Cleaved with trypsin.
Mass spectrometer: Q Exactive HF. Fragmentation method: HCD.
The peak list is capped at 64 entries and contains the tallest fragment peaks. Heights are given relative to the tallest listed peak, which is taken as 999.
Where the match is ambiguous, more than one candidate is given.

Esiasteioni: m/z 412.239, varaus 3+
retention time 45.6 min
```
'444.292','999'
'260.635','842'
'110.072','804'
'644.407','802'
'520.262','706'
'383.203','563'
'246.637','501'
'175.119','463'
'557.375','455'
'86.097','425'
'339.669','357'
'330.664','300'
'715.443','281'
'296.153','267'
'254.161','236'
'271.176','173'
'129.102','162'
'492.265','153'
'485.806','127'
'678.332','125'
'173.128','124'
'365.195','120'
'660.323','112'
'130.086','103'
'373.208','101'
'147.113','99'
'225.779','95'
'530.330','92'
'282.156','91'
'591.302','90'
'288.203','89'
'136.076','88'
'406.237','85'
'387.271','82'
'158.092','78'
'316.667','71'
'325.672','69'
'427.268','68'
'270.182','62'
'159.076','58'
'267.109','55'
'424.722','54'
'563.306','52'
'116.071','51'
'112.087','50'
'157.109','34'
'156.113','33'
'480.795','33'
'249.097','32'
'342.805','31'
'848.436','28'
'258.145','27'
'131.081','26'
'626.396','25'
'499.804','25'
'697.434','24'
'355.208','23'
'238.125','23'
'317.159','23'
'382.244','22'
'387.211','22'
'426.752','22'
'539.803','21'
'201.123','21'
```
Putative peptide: RPEHASLGVLR (99%)
Mods: none | Bonds covered: 10 of 10 | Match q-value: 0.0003 | Order taken from the database: none
Explained peaks:
| m/z | ion |
|---|---|
| 86.097 | imm. L/I |
| 110.072 | imm. H |
| 112.087 | imm. R-NH3 |
| 131.081 | int. AS-CO |
| 157.109 | y1-H2O |
| 158.092 | y1-NH3 |
| 159.076 | int. AS |
| 173.128 | int. SL-CO |
| 175.119 | y1 |
| 201.123 | int. SL |
| 249.097 | int. EH-H2O |
| 254.161 | b2 |
| 258.145 | int. SLG |
| 260.635 | b4 2+ |
| 267.109 | int. EH |
| 270.182 | int. LGV |
| 271.176 | y2-NH3 |
| 288.203 | y2 |
| 296.153 | b5 2+ |
| 330.664 | b6-H2O 2+ |
| 339.669 | b6 2+ |
| 355.208 | a3 |
| 365.195 | b3-H2O |
| 383.203 | b3 |
| 387.271 | y3 |
| 406.237 | parent-H2O 3+ |
| 424.722 | b8 2+ |
| 426.752 | y8 2+ |
| 427.268 | y4-NH3 |
| 444.292 | y4 |
| 492.265 | a4 |
| 520.262 | b4 |
| 539.803 | y10 2+ |
| 557.375 | y5 |
| 563.306 | a5 |
| 591.302 | b5 |
| 626.396 | y6-H2O |
| 644.407 | y6 |
| 660.323 | b6-H2O |
| 678.332 | b6 |
| 697.434 | y7-H2O |
| 715.443 | y7 |
| 848.436 | b8 |